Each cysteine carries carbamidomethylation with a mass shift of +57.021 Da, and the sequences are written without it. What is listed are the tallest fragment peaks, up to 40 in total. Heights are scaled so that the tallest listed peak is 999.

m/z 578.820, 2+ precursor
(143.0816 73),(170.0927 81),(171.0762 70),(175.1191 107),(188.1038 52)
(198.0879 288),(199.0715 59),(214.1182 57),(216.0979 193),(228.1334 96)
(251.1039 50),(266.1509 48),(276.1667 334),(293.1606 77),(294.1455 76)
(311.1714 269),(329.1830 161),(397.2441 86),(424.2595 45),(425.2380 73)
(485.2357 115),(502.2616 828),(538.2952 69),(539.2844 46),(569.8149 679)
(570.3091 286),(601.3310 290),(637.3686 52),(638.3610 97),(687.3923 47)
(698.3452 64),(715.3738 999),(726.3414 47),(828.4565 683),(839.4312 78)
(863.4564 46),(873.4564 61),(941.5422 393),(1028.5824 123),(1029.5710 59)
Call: QSIINVPETR
Confidence in the match: tentative, 50%
Other candidates: QSILNVPETR (tentative, 50%)
These differ only by I and L, which have the same mass.
Fragment ions for the first candidate: 175.12 y1, 188.10 a2, 198.09 b2-H2O, 199.07 b2-NH3, 214.12 int NV, 216.10 b2, 228.13 int IN, 276.17 y2, 311.17 b3-H2O, 329.18 b3, 424.26 b4-H2O, 425.24 b4-NH3, 485.24 y4-NH3, 502.26 y4, 538.30 b5-H2O, 539.28 b5-NH3, 569.81 prec-H2O++, 570.31 prec-NH3++, 601.33 y5, 637.37 b6-H2O, 698.35 y6-NH3, 715.37 y6, 828.46 y7, 863.46 b8-H2O, 941.54 y8, 1028.58 y9

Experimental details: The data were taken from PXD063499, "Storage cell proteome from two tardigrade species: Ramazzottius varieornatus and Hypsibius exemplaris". The study covers Ramazzottius varieornatus and Hypsibius exemplaris. Recorded for this sample: material: storage cells; treatment: starved 48 h. Digestion was done with trypsin. The instrument in this experiment was Orbitrap Exploris 480; ions were fragmented by HCD.